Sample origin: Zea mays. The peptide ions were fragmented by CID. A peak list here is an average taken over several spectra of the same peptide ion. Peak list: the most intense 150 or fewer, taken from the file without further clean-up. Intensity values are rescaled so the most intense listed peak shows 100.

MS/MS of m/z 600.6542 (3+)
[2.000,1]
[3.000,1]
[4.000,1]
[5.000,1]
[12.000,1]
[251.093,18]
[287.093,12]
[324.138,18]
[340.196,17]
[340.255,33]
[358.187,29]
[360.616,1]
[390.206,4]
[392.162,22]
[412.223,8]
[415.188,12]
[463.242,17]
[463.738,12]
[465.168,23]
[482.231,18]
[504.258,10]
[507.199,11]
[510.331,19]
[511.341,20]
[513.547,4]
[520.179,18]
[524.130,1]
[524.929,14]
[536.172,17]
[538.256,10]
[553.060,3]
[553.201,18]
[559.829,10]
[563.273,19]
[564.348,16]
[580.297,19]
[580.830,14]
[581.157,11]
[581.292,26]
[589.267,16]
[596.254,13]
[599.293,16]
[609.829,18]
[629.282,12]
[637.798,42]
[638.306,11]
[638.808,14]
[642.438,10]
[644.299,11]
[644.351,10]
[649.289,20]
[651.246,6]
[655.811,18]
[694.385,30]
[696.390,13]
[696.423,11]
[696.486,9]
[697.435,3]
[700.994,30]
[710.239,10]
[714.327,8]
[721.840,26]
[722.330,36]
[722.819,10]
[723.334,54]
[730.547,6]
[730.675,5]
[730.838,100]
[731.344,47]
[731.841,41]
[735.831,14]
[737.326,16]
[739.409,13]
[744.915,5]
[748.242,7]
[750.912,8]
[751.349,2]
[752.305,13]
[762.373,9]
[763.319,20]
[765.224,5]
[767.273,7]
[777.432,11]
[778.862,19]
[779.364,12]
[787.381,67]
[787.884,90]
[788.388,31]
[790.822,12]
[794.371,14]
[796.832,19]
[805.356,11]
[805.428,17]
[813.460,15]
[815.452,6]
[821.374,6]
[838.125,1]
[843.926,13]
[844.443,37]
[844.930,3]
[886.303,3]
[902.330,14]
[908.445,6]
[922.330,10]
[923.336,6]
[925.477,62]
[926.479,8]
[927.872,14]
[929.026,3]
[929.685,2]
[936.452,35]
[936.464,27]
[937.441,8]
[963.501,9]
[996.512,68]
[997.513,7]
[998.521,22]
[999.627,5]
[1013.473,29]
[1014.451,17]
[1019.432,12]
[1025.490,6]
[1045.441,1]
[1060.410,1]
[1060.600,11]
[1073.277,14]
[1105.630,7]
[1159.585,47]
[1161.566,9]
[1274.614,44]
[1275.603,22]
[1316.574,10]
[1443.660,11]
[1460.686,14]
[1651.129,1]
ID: ILLWDYANDWHLIK
Conf.: near certain, 99%
Close rivals: none found
Mods: none
Elemental formula: C88H126N20O21
Calculated mass: 1798.9406 Da
Bonds covered: 10 of 13
Residues whose order the peaks leave open: N8-D9, L12-K14
Identified fragments:
| m/z | ion |
|---|---|
| 340.20 | y5-17^2 |
| 340.26 | b3 |
| 415.19 | internal LWD |
| 463.24 | y7^2 |
| 463.74 | y7^2 isotope |
| 465.17 | internal WDY |
| 510.33 | y4 |
| 553.20 | internal NDWH |
| 580.30 | y9^2 |
| 629.28 | y10-17^2 |
| 637.80 | y10^2 |
| 638.31 | y10^2 isotope |
| 638.81 | y10^2 2nd isotope |
| 696.42 | y5 |
| 697.44 | y5 isotope |
| 714.33 | b11^2 |
| 721.84 | y11-18^2 |
| 722.33 | y11-17^2 |
| 722.82 | y11-17^2 isotope |
| 730.84 | y11^2 |
| 731.34 | y11^2 isotope |
| 731.84 | y11^2 2nd isotope |
| 762.37 | b12-17^2 |
| 778.86 | y12-17^2 |
| 779.36 | y12-17^2 isotope |
| 787.38 | y12^2 |
| 787.88 | y12^2 isotope |
| 788.39 | y12^2 2nd isotope |
| 843.93 | y13^2 |
| 908.45 | y7-17 |
| 925.48 | y7 |
| 926.48 | y7 isotope |
| 996.51 | y8 |
| 997.51 | y8 isotope |
| 1159.59 | y9 |
| 1274.61 | y10 |
| 1275.60 | y10 isotope |
| 1443.66 | y11-17 |
| 1460.69 | y11 |